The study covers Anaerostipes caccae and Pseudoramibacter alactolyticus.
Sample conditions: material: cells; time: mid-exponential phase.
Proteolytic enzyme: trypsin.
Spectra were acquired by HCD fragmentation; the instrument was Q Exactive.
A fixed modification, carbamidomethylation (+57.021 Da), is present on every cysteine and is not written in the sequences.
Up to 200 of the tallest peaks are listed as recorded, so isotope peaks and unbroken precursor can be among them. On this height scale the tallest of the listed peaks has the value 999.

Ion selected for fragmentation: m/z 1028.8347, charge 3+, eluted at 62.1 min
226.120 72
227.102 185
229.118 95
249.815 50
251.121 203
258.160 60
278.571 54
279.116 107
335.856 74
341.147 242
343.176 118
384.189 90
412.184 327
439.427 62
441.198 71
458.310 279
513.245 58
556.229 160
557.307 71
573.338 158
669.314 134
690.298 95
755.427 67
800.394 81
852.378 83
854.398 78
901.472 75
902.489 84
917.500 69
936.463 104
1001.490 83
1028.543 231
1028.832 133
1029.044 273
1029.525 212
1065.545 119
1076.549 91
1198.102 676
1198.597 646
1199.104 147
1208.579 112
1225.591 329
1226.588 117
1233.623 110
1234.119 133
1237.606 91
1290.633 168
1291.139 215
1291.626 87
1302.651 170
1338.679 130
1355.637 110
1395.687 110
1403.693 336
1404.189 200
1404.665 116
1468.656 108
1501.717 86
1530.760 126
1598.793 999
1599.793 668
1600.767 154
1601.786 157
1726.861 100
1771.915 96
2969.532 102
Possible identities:
* MFPENAPVEDDIKPYICYTLDDGLIR | 0.99
Modified residues: only the fixed ones; Elemental formula: C138H210N32O44S2; Calculated monoisotopic mass: 3083.4620 Da; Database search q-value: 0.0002; Protein match: Ser/Thr phosphatase family protein (ANACAC_01421, B0MCX9); Protein positions: 92-117; Taxon: Anaerostipes caccae; Precursor neutral mass: 3083.482 Da; Residues the ladder does not order: M1-F2, P3-E4, P7-I12, T19-D21, G23-R26
Explained peaks: 227.102 (internal-PE) | 229.118 (internal-VE) | 251.121 (a2) | 279.116 (b2) | 341.147 (internal-PEN) | 412.184 (internal-PENA) | 441.198 (internal-PVED) | 458.310 (y4) | 556.229 (internal-PVEDD) | 573.338 (y5) | 669.314 (internal-PVEDDI) | 690.298 (b6) | 902.489 (y8) | 1028.832 (parent^3) | 1065.545 (y9) | 1198.102 (y20^2) | 1198.597 (y20^2 13C) | 1199.104 (y20^2 13C2) | 1208.579 (y10-17) | 1225.591 (y10) | 1226.588 (y10 13C) | 1233.623 (y21^2) | 1234.119 (y21^2 13C) | 1290.633 (y22^2) | 1291.139 (y22^2 13C) | 1338.679 (y11) | 1403.693 (y24^2) | 1404.189 (y24^2 13C) | 1468.656 (b13-18) | 1501.717 (y12) | 1598.793 (y13) | 1599.793 (y13 13C) | 1726.861 (y14)